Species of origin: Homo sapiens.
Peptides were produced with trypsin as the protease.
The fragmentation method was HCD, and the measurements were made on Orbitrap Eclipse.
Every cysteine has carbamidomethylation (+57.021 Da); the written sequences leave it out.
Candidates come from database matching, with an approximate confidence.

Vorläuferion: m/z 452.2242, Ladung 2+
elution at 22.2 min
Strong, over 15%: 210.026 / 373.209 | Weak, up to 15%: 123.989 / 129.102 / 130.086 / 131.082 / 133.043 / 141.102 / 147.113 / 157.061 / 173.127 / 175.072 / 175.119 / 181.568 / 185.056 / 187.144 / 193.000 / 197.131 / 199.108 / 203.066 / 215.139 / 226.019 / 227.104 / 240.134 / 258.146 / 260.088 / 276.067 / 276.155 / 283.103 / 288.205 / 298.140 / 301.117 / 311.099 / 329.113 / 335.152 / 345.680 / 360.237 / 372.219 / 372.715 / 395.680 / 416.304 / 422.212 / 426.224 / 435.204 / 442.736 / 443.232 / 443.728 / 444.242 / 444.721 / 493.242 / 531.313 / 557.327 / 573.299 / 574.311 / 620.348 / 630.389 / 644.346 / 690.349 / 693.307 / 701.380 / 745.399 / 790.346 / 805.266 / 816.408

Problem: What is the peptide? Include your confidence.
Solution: SDGSLAPEK
Conf.: 0.99
Also possible: none found

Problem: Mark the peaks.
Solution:
129.102,y1-H2O
130.086,y1-NH3
147.113,y1
175.072,a2
185.056,b2-H2O
203.066,b2
258.146,y2-H2O
260.088,b3
276.155,y2
298.140,int(APE)
329.113,b4-H2O
373.209,y3
444.242,y4
557.327,y5
701.380,y7
816.408,y8

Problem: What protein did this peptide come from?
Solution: N-acetylgalactosamine kinase (GALK2, Q01415), residues 432 to 440.